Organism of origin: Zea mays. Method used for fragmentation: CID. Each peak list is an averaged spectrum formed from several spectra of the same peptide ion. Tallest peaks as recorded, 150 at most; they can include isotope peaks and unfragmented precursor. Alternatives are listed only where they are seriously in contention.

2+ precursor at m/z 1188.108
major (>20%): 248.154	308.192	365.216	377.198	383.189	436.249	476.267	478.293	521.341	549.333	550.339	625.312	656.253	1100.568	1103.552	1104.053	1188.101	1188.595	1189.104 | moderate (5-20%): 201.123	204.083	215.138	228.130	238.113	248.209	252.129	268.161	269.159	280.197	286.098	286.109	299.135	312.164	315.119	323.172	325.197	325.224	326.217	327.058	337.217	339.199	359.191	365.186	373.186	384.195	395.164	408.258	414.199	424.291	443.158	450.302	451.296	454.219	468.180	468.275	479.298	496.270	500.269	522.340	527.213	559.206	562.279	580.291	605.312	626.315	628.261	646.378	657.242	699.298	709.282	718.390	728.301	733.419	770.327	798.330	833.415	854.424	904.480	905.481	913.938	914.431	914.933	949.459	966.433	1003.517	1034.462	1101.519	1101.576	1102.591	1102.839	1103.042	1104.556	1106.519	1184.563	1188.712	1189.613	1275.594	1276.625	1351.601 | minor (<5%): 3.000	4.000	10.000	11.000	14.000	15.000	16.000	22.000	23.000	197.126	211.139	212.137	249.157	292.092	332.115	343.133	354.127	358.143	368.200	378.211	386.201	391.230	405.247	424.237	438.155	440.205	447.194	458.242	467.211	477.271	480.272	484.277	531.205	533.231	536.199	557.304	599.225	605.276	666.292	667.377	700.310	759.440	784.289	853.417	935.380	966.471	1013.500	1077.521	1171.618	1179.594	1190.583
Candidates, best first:
1. LGPPLAPSGGGGGGEAPGLDLEVETK [confident, 99%]
PTMs: none
Matched intensity: 58%
Backbone bonds with an ion: 17 of 25
Order not fixed by the main ion series: L1-G2, G12-E15, G18-L19, T25-K26
What each peak is: 248.154 is y(2) | 249.157 is y(2) isotope | 252.129 is GPP internal | 268.161 is b(3) | 299.135 is PSGG internal | 308.192 is PPL internal | 337.217 is a(4) | 339.199 is APGL internal | 359.191 is y(3)-H2O | 365.216 is b(4) | 377.198 is y(3) | 383.189 is PGLD internal | 384.195 is PGLD internal isotope | 450.302 is a(5) | 476.267 is y(4) | 477.271 is y(4) isotope | 478.293 is b(5) | 479.298 is b(5) isotope | 496.270 is PGLDL internal | 521.341 is a(6) | 522.340 is a(6) isotope | 549.333 is b(6) | 550.339 is b(6) isotope | 605.312 is y(5) | 625.312 is PGLDLE internal | 626.315 is PGLDLE internal isotope | 646.378 is b(7) | 718.390 is y(6) | 733.419 is b(8) | 833.415 is y(7) | 904.480 is b(11) | 905.481 is b(11) isotope | 913.938 is y(20) 2+ | 914.431 is y(20) 2+ isotope | 914.933 is y(20) 2+ 2nd isotope | 949.459 is y(21) 2+ | 1003.517 is y(9) | 1100.568 is y(10) | 1101.576 is y(10) isotope | 1102.591 is y(10) 2nd isotope | 1103.042 is y(24) 2+ | 1171.618 is y(11) | 1179.594 is parent-NH3 2+ | 1188.101 is parent 2+ | 1188.595 is parent 2+ isotope | 1189.104 is parent 2+ 2nd isotope | 1189.613 is parent 2+ 3rd isotope | 1275.594 is b(16)